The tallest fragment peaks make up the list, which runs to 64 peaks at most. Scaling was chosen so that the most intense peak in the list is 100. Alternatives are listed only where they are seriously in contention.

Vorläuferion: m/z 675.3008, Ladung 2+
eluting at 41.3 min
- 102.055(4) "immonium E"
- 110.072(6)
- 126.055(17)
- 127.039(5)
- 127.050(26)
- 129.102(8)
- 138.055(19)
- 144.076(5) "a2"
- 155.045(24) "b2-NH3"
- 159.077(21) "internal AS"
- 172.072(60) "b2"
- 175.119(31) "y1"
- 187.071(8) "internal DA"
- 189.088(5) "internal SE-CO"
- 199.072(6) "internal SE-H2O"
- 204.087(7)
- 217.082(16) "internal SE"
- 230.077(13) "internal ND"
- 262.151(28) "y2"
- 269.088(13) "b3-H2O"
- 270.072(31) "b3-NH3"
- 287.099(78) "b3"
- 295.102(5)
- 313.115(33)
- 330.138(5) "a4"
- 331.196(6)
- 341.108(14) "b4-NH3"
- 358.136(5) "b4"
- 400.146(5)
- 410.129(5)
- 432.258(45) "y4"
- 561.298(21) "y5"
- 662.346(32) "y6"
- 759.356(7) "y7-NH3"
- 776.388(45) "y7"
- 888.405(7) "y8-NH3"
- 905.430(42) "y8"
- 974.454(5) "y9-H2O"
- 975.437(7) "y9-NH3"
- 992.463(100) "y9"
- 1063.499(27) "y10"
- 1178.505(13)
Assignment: GNDASENTEGLSR
Estimated confidence: firm, 99%
Other candidates: none
Modifications: none
Molecular formula: C51H84N18O25
Mass error: +1.1 ppm
Explained intensity: 82%
Measured neutral mass: 1348.587 Da
Residues the ladder does not order: G1-N2, G10-L11

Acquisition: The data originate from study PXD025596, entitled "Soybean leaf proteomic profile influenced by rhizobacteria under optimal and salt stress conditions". The sample derives from Glycine max. Sample details: material: leaf; setting: growth chamber, vermiculite; time: 28 days after planting. Proteins were cut into peptides with trypsin. Instrument | Q Exactive HF.